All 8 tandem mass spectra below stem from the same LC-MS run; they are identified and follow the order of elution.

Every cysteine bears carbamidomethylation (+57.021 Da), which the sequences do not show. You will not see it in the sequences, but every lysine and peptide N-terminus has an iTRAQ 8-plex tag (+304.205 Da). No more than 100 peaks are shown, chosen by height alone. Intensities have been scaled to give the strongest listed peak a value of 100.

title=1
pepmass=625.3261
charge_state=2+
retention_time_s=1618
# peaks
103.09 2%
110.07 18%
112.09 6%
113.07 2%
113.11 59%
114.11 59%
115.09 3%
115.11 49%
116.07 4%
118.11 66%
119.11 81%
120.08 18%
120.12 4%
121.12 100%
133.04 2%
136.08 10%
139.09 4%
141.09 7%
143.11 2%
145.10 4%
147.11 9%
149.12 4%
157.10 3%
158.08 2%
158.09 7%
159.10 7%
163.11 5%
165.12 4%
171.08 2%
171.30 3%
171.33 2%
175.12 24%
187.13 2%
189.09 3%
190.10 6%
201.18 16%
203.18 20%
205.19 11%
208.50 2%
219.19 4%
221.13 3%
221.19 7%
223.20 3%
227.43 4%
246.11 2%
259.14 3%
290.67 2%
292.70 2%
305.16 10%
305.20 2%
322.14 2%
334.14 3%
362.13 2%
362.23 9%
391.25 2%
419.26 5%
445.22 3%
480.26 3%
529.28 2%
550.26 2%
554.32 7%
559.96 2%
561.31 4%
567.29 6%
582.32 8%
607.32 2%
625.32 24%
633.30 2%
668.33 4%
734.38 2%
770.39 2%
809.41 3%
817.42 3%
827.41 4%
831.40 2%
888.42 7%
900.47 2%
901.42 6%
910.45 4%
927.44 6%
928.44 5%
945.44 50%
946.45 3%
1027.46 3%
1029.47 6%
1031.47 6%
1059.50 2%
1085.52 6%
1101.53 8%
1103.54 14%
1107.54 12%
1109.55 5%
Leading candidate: GGYTSGTFR 99%
Labelled peaks: 112.09 [imm R-NH3]; 113.11 [reporter]; 114.11 [reporter]; 115.11 [reporter]; 118.11 [reporter]; 119.11 [reporter]; 120.12 [reporter]; 121.12 [reporter]; 136.08 [imm Y]; 158.09 [y1-NH3]; 175.12 [y1]; 246.11 [TSG internal]; 305.16 [y2-NH3]; 322.14 [GYT internal]; 362.23 [b1]; 419.26 [b2]; 480.26 [y4]; 550.26 [y5-NH3]; 554.32 [a3]; 567.29 [y5]; 582.32 [b3]; 668.33 [y6]; 770.39 [b5]; 809.41 [b6-H2O]; 827.41 [b6]; 831.40 [y7]; 888.42 [y8]; 910.45 [b7-H2O]

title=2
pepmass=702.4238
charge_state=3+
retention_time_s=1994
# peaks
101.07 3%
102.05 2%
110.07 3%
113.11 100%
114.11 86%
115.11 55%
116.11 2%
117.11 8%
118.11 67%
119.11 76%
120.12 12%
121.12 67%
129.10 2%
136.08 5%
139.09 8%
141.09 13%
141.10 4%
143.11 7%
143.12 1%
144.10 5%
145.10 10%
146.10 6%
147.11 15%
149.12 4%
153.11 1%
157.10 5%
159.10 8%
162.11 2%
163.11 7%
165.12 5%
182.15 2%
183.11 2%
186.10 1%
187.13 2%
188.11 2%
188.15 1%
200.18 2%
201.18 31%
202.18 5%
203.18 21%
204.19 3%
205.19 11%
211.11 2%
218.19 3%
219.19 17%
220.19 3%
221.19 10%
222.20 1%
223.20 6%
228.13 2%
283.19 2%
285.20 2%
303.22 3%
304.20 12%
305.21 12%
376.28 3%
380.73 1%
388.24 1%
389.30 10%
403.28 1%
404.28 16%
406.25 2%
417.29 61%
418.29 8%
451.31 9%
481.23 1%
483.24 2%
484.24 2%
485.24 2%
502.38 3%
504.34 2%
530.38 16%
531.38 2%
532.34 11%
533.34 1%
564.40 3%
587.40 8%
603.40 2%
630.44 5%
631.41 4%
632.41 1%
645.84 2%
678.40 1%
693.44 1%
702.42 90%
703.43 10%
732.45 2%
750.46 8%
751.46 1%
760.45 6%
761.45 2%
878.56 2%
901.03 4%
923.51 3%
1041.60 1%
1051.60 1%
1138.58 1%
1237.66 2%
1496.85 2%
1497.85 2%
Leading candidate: VQVEYKGEIK 99%
Labelled peaks: 101.07 [imm Q]; 102.05 [imm E]; 113.11 [reporter]; 114.11 [reporter]; 115.11 [reporter]; 116.11 [reporter]; 117.11 [reporter]; 118.11 [reporter]; 119.11 [reporter]; 120.12 [reporter]; 121.12 [reporter]; 136.08 [imm Y]; 376.28 [a1]; 404.28 [b1]; 451.31 [y1]; 504.34 [a2]; 532.34 [b2]; 533.34 [b2 M+1]; 564.40 [y2]; 603.40 [a3]; 631.41 [b3]; 632.41 [b3 M+1]; 678.40 [b6^2+]; 693.44 [y3]; 702.42 [prec^3+]; 732.45 [y4-H2O]; 750.46 [y4]; 760.45 [b4]; 761.45 [b4 M+1]; 923.51 [b5]

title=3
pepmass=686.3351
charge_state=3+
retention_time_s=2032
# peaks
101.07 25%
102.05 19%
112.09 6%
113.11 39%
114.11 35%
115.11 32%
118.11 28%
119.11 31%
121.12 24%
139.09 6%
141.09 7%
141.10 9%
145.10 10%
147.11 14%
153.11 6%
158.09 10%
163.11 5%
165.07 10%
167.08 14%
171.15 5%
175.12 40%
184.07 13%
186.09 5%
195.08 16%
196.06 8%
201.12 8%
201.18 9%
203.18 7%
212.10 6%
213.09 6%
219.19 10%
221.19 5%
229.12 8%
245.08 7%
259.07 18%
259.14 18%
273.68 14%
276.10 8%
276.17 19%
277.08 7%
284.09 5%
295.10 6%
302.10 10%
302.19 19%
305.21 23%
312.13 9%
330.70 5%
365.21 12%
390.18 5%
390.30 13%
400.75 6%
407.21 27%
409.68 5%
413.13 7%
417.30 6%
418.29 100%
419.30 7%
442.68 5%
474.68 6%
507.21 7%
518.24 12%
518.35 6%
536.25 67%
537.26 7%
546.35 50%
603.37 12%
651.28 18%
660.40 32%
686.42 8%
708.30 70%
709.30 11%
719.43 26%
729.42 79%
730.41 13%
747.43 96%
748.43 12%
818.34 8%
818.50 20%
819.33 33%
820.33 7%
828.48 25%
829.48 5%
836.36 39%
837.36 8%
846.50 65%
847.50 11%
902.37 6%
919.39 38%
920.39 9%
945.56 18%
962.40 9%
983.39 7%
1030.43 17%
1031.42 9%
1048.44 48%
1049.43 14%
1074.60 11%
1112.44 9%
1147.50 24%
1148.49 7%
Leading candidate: IQGGSVVEM[Oxidation]QGDEMTR 99%
Labelled peaks: 101.07 [imm Q]; 102.05 [imm E]; 112.09 [imm R-NH3]; 113.11 [reporter]; 114.11 [reporter]; 115.11 [reporter]; 118.11 [reporter]; 119.11 [reporter]; 121.12 [reporter]; 158.09 [y1-NH3]; 175.12 [y1]; 186.09 [QG internal]; 201.12 [VE-CO internal]; 229.12 [VE internal]; 245.08 [DE internal]; 259.07 [EM[Oxidation]-H2O internal]; 259.14 [y2-NH3]; 276.17 [y2]; 277.08 [EM[Oxidation] internal]; 284.09 [GDE-H2O internal]; 302.10 [GDE internal]; 390.18 [y3-NH3]; 390.30 [a1]; 407.21 [y3]; 409.68 [y7-H2O^2+]; 418.29 [b1]; 419.30 [b1 M+1]; 518.24 [y4-H2O]; 518.35 [a2]; 536.25 [y4]; 537.26 [y4 M+1]; 546.35 [b2]; 603.37 [b3]; 651.28 [y5]; 660.40 [b4]; 708.30 [y6]; 709.30 [y6 M+1]; 719.43 [a5]; 729.42 [b5-H2O]; 730.41 [b5-H2O M+1]; 747.43 [b5]; 748.43 [b5 M+1]; 818.34 [y7-H2O]; 818.50 [a6]; 819.33 [y7-NH3]; 820.33 [y7-NH3 M+1]; 828.48 [b6-H2O]; 829.48 [b6-H2O M+1]; 836.36 [y7]; 837.36 [y7 M+1]; 846.50 [b6]; 847.50 [b6 M+1]; 919.39 [y8-CH4SO]; 920.39 [y8-CH4SO M+1]; 945.56 [b7]; 983.39 [y8]; 1048.44 [y9-CH4SO]; 1049.43 [y9-CH4SO M+1]; 1074.60 [b8]; 1112.44 [y9]; 1147.50 [y10-CH4SO]

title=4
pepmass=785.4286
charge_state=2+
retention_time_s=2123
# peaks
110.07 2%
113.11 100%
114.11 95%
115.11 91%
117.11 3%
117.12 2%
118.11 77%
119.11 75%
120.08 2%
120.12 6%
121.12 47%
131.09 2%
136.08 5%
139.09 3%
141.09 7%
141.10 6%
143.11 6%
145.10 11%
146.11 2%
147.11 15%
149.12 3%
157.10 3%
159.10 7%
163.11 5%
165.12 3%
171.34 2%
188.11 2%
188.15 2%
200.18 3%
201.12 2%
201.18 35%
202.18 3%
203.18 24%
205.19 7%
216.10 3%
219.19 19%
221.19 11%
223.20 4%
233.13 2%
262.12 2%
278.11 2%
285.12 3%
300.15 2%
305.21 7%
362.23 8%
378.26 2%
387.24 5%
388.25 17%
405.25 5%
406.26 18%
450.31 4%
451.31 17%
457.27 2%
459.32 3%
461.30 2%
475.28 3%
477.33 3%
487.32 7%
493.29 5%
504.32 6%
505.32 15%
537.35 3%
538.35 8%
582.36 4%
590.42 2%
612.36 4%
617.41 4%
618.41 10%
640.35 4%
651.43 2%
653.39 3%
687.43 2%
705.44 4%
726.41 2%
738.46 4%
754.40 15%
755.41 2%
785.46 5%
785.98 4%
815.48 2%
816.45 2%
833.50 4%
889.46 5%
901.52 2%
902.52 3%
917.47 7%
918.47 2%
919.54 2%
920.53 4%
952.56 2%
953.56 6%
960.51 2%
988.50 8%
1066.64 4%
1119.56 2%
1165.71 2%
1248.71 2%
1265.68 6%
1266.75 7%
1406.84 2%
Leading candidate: TSFNYAMK 99%
Labelled peaks: 113.11 [reporter]; 114.11 [reporter]; 115.11 [reporter]; 117.11 [reporter]; 117.12 [reporter]; 118.11 [reporter]; 119.11 [reporter]; 120.12 [reporter]; 121.12 [reporter]; 136.08 [imm Y]; 305.21 [whole tag]; 378.26 [a1]; 406.26 [b1]; 451.31 [y1]; 475.28 [b2-H2O]; 493.29 [b2]; 582.36 [y2]; 612.36 [a3]; 640.35 [b3]; 653.39 [y3]; 726.41 [a4]; 754.40 [b4]; 755.41 [b4 M+1]; 816.45 [y4]; 889.46 [a5]; 917.47 [b5]; 918.47 [b5 M+1]; 988.50 [b6]; 1119.56 [b7]

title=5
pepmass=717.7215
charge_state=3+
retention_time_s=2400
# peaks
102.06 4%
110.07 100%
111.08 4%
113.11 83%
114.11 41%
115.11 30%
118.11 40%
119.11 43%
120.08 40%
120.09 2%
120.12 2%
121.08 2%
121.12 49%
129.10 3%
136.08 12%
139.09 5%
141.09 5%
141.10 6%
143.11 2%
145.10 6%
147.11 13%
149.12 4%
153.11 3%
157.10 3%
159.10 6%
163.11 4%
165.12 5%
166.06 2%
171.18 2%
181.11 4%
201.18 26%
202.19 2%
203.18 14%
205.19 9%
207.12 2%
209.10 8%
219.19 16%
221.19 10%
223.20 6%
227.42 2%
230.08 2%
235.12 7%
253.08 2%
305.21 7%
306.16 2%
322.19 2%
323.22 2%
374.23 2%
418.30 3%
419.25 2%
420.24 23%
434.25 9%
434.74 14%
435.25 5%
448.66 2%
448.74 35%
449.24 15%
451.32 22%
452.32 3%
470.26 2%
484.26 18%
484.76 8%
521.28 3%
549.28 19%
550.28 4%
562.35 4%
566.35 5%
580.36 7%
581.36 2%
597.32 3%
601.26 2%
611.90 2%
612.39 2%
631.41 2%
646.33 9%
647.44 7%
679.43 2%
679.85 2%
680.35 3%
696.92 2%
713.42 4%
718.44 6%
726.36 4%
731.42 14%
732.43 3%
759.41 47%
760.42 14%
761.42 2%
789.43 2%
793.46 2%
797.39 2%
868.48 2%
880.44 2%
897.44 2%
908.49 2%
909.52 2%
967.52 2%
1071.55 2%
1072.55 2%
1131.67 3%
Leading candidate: DEPLHALYDNVEK 99%
Labelled peaks: 102.06 [imm E]; 110.07 [imm H]; 111.08 [imm H M+1]; 113.11 [reporter]; 114.11 [reporter]; 115.11 [reporter]; 118.11 [reporter]; 119.11 [reporter]; 120.12 [reporter]; 121.12 [reporter]; 136.08 [imm Y]; 181.11 [HA-CO internal]; 209.10 [HA internal]; 305.21 [whole tag]; 322.19 [LHA internal]; 420.24 [b1]; 448.74 [b5^2+]; 449.24 [b5^2+ M+1]; 451.32 [y1]; 452.32 [y1 M+1]; 484.26 [b6^2+]; 484.76 [b6^2+ M+1]; 521.28 [a2]; 549.28 [b2]; 550.28 [b2 M+1]; 562.35 [y2-H2O]; 580.36 [y2]; 581.36 [y2 M+1]; 646.33 [b3]; 679.43 [y3]; 679.85 [b9^2+]; 680.35 [b9^2+ M+1]; 731.42 [a4]; 732.43 [a4 M+1]; 759.41 [b4]; 760.42 [b4 M+1]; 761.42 [b4 M+2]; 793.46 [y4]; 908.49 [y5]; 967.52 [b6]; 1071.55 [y6]; 1072.55 [y6 M+1]

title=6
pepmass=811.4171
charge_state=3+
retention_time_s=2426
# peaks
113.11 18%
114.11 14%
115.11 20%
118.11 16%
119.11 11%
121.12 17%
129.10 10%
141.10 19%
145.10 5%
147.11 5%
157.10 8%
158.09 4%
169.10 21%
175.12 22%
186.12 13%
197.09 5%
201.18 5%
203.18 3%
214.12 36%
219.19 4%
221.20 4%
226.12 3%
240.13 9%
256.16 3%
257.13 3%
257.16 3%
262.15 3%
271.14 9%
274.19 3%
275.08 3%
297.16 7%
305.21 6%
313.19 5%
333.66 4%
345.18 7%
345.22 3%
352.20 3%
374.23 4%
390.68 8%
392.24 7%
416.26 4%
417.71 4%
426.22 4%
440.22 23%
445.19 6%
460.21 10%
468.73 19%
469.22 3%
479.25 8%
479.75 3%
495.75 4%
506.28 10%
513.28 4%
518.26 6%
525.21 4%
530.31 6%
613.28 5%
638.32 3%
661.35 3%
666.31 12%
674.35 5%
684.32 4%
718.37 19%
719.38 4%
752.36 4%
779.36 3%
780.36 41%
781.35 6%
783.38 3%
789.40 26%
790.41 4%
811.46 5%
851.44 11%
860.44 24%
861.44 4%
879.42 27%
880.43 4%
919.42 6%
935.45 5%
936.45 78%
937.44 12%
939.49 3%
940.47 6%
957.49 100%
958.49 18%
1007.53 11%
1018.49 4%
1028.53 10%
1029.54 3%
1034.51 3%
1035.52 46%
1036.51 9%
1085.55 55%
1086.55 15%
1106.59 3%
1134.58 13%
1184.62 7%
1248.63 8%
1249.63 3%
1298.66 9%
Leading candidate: SNCNVGVVNVGAPAAGMNAAVR 99%
Labelled peaks: 113.11 [reporter]; 114.11 [reporter]; 115.11 [reporter]; 118.11 [reporter]; 119.11 [reporter]; 121.12 [reporter]; 129.10 [VG-CO internal]; 141.10 [AP-CO internal]; 157.10 [VG internal]; 158.09 [y1-NH3]; 169.10 [AP internal]; 175.12 [y1]; 186.12 [NV-CO internal]; 214.12 [NV internal]; 226.12 [GAP internal]; 240.13 [APA internal]; 256.16 [VGV internal]; 257.16 [y2-NH3]; 271.14 [NVG internal]; 274.19 [y2]; 275.08 [NC internal]; 297.16 [GAPA internal]; 313.19 [VVN internal]; 345.22 [y3]; 392.24 [b1]; 416.26 [y4]; 479.25 [y10^2+]; 479.75 [y10^2+ M+1]; 506.28 [b2]; 513.28 [y5-NH3]; 530.31 [y5]; 638.32 [a3]; 661.35 [y6]; 666.31 [b3]; 718.37 [y7]; 752.36 [a4]; 780.36 [b4]; 781.35 [b4 M+1]; 789.40 [y8]; 790.41 [y8 M+1]; 851.44 [a5]; 860.44 [y9]; 861.44 [y9 M+1]; 879.42 [b5]; 880.43 [b5 M+1]; 919.42 [b6-NH3]; 936.45 [b6]; 937.44 [b6 M+1]; 940.47 [y10-NH3]; 957.49 [y10]; 958.49 [y10 M+1]; 1007.53 [a7]; 1018.49 [b7-NH3]; 1028.53 [y11]; 1029.54 [y11 M+1]; 1035.52 [b7]; 1036.51 [b7 M+1]; 1085.55 [y12]; 1086.55 [y12 M+1]; 1106.59 [a8]; 1134.58 [b8]; 1184.62 [y13]; 1248.63 [b9]; 1249.63 [b9 M+1]; 1298.66 [y14]

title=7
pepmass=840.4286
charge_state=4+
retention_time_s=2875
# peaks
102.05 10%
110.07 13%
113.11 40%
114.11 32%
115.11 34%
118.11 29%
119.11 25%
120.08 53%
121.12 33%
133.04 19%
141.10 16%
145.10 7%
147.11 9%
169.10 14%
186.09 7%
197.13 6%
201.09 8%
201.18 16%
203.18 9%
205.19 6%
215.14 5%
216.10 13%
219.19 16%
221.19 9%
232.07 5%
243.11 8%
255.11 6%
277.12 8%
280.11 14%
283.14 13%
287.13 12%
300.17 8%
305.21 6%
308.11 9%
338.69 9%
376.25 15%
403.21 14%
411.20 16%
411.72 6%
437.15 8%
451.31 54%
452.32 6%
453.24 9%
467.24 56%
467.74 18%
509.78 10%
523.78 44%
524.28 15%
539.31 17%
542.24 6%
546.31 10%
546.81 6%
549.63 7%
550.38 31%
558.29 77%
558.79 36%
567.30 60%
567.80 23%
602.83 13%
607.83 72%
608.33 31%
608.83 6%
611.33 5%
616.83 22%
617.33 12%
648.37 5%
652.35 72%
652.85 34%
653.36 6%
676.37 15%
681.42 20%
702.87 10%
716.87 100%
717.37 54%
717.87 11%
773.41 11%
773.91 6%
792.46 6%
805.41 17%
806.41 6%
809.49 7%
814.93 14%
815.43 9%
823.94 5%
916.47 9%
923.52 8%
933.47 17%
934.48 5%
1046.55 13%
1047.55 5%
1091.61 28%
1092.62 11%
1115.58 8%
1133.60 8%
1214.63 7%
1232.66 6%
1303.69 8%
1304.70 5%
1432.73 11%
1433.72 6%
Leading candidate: AYHEQLSVAEITNACFEPANQMVK 99%
Labelled peaks: 102.05 [imm E]; 110.07 [imm H]; 113.11 [reporter]; 114.11 [reporter]; 115.11 [reporter]; 118.11 [reporter]; 119.11 [reporter]; 121.12 [reporter]; 133.04 [imm C(cam)]; 141.10 [PA-CO internal]; 169.10 [PA internal]; 186.09 [NA internal]; 197.13 [IT-H2O internal]; 201.09 [AE internal]; 215.14 [IT internal]; 216.10 [TN internal]; 232.07 [AC internal]; 243.11 [NQ internal]; 277.12 [FE internal]; 280.11 [CF-CO internal]; 283.14 [PAN internal]; 287.13 [TNA internal]; 308.11 [CF internal]; 338.69 [b3^2+]; 376.25 [b1]; 403.21 [b4^2+]; 411.20 [PANQ internal]; 437.15 [CFE internal]; 451.31 [y1]; 452.32 [y1 M+1]; 467.24 [b5^2+]; 467.74 [b5^2+ M+1]; 523.78 [b6^2+]; 524.28 [b6^2+ M+1]; 539.31 [b2]; 542.24 [PANQM internal]; 546.31 [y7^2+]; 546.81 [y7^2+ M+1]; 550.38 [y2]; 558.29 [b7-H2O^2+]; 558.79 [b7-H2O^2+ M+1]; 567.30 [b7^2+]; 567.80 [b7^2+ M+1]; 607.83 [b8-H2O^2+]; 608.33 [b8-H2O^2+ M+1]; 608.83 [b8-H2O^2+ M+2]; 616.83 [b8^2+]; 617.33 [b8^2+ M+1]; 648.37 [a3]; 652.35 [b9^2+]; 652.85 [b9^2+ M+1]; 676.37 [b3]; 681.42 [y3]; 716.87 [b10^2+]; 717.37 [b10^2+ M+1]; 717.87 [b10^2+ M+2]; 773.41 [b11^2+]; 773.91 [b11^2+ M+1]; 792.46 [y4-NH3]; 805.41 [b4]; 806.41 [b4 M+1]; 809.49 [y4]; 814.93 [b12-H2O^2+]; 815.43 [b12-H2O^2+ M+1]; 823.94 [b12^2+]; 916.47 [b14^2+]; 923.52 [y5]; 933.47 [b5]; 934.48 [b5 M+1]; 1046.55 [b6]; 1091.61 [y7]; 1092.62 [y7 M+1]; 1115.58 [b7-H2O]; 1133.60 [b7]; 1214.63 [b8-H2O]; 1232.66 [b8]; 1303.69 [b9]; 1304.70 [b9 M+1]; 1432.73 [b10]

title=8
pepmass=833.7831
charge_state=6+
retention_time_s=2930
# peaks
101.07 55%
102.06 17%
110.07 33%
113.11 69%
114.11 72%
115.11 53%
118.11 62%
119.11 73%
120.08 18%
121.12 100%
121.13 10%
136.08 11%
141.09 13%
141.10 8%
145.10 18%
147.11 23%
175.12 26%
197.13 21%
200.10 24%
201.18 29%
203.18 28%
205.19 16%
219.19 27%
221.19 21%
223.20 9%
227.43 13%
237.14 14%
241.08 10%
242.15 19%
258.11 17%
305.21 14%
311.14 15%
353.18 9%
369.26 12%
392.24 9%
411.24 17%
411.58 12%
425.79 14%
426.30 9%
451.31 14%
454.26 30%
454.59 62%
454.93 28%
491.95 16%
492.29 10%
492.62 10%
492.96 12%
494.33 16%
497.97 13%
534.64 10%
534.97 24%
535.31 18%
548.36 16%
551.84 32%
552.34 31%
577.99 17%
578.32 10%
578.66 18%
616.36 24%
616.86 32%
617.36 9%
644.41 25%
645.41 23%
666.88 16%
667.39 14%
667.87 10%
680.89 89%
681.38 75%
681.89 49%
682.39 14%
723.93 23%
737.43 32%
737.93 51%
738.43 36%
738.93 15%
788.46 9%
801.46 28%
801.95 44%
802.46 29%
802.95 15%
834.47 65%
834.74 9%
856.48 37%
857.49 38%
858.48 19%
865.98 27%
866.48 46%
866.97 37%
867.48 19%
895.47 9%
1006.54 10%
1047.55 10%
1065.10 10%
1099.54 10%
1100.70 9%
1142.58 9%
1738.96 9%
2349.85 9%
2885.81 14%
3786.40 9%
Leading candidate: KLHDEEIQELQAQIQEQHVQIDM[Oxidation]DVSKPDLTAALR 90%
Labelled peaks: 101.07 [imm Q]; 102.06 [imm E]; 110.07 [imm H]; 113.11 [reporter]; 114.11 [reporter]; 115.11 [reporter]; 118.11 [reporter]; 119.11 [reporter]; 121.12 [reporter]; 175.12 [y1]; 305.21 [whole tag]; 369.26 [b1^2+]; 411.24 [b5^3+]; 411.58 [b5^3+ M+1]; 425.79 [b2^2+]; 454.26 [b6^3+]; 491.95 [b7^3+]; 492.29 [b7^3+ M+1]; 492.62 [b7^3+ M+2]; 492.96 [b7^3+ M+3]; 494.33 [b3^2+]; 534.64 [b8^3+]; 551.84 [b4^2+]; 552.34 [b4^2+ M+1]; 616.36 [b5^2+]; 616.86 [b5^2+ M+1]; 617.36 [b5^2+ M+2]; 644.41 [y6]; 680.89 [b6^2+]; 681.38 [b6^2+ M+1]; 681.89 [b6^2+ M+2]; 682.39 [b6^2+ M+3]; 737.43 [b7^2+]; 737.93 [b7^2+ M+1]; 738.43 [b7^2+ M+2]; 738.93 [b7^2+ M+3]; 801.46 [b8^2+]; 856.48 [y8]; 857.49 [y8 M+1]; 865.98 [b9^2+]; 866.48 [b9^2+ M+1]; 866.97 [b9^2+ M+2]; 867.48 [b9^2+ M+3]

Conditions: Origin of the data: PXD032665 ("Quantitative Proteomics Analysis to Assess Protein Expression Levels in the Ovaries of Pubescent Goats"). Species of origin: Capra hircus. Recorded for this sample: strain: Anhui white goat; material: ovary; itraq mix: prepubertal and pubertal ovaries. Enzymatic digestion was performed using trypsin. The spectra were recorded on Q Exactive HF.